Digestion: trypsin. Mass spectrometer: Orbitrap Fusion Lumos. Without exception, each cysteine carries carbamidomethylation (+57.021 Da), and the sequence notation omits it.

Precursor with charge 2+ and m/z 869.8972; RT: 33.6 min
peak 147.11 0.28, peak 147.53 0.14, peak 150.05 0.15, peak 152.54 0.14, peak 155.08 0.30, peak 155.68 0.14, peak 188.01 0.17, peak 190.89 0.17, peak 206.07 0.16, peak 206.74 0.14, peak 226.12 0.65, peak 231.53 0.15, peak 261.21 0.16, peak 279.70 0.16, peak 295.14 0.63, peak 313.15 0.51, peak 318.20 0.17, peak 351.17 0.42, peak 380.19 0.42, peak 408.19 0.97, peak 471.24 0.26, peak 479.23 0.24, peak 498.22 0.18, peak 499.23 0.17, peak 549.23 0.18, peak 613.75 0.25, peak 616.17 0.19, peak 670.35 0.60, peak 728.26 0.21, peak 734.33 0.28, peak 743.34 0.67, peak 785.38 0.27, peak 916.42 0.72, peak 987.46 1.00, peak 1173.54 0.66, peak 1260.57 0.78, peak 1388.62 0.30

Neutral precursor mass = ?
Mass (neutral) 1737.780 Da, computed as (m/z − 1.00728) × 2.

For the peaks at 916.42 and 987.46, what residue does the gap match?
The gap comes to 71.04. The residue that fits is alanine (A), residue mass 71.04.

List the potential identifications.
* (-17.03)-QAAPGASWAMDSGHEIK (high, 99%)

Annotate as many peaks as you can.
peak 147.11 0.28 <y1>, peak 147.53 0.14 <unassigned>, peak 150.05 0.15 <unassigned>, peak 152.54 0.14 <unassigned>, peak 155.08 0.30 <a2>, peak 155.68 0.14 <unassigned>, peak 188.01 0.17 <unassigned>, peak 190.89 0.17 <unassigned>, peak 206.07 0.16 <unassigned>, peak 206.74 0.14 <unassigned>, peak 226.12 0.65 <a3>, peak 231.53 0.15 <unassigned>, peak 261.21 0.16 <unassigned>, peak 279.70 0.16 <unassigned>, peak 295.14 0.63 <unassigned>, peak 313.15 0.51 <int PGAS>, peak 318.20 0.17 <unassigned>, peak 351.17 0.42 <b4>, peak 380.19 0.42 <a5>, peak 408.19 0.97 <b5>, peak 471.24 0.26 <unassigned>, peak 479.23 0.24 <b6>, peak 498.22 0.18 <unassigned>, peak 499.23 0.17 <int PGASW>, peak 549.23 0.18 <b7-17>, peak 613.75 0.25 <unassigned>, peak 616.17 0.19 <unassigned>, peak 670.35 0.60 <y6>, peak 728.26 0.21 <unassigned>, peak 734.33 0.28 <b8-18>, peak 743.34 0.67 <y14^2+>, peak 785.38 0.27 <y7>, peak 916.42 0.72 <y8>, peak 987.46 1.00 <y9>, peak 1173.54 0.66 <y10>, peak 1260.57 0.78 <y11>, peak 1388.62 0.30 <y13>

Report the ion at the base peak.
m/z: 987.46 | Ion: y9 | Description: the last 9 residues (AMDSGHEIK), charge 1+